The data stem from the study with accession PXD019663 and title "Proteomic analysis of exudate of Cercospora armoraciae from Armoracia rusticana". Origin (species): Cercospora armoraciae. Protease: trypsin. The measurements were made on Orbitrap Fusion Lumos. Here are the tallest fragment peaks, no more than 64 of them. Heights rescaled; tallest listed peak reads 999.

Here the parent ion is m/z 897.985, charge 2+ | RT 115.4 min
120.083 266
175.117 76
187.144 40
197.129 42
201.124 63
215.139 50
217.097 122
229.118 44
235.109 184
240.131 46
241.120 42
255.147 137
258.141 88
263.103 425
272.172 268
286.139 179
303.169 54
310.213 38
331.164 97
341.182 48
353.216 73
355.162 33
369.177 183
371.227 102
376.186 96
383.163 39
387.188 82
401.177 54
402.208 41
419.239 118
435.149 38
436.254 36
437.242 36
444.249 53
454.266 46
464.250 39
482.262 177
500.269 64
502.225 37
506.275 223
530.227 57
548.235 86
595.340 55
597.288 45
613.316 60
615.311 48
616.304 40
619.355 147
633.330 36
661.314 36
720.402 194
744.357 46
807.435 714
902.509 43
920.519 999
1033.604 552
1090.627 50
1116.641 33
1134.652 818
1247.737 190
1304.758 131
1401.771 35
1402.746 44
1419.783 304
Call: FDLN(+0.98)GLTILSTLSFPR [firm]
Chemical formula: C83H131N19O25; Explained intensity: 78%; Bonds covered: 14 of 15; Order taken from the database: F1-D2
Marked peaks:
120.083 → imm. F
175.117 → y1
187.144 → int LT-CO
197.129 → int LT-H2O
201.124 → int LS
215.139 → int LT
229.118 → int DL
235.109 → a2
255.147 → y2-NH3
263.103 → b2
272.172 → y2
286.139 → int LN(+0.98)G
376.186 → b3
387.188 → int N(+0.98)GLT
419.239 → y3
506.275 → y4
530.227 → b5-H2O
548.235 → b5
619.355 → y5
661.314 → b6
720.402 → y6
744.357 → b7-H2O
807.435 → y7
902.509 → y8-H2O
920.519 → y8
1033.604 → y9
1116.641 → y10-H2O
1134.652 → y10
1247.737 → y11
1304.758 → y12
1401.771 → y13-H2O
1402.746 → y13-NH3
1419.783 → y13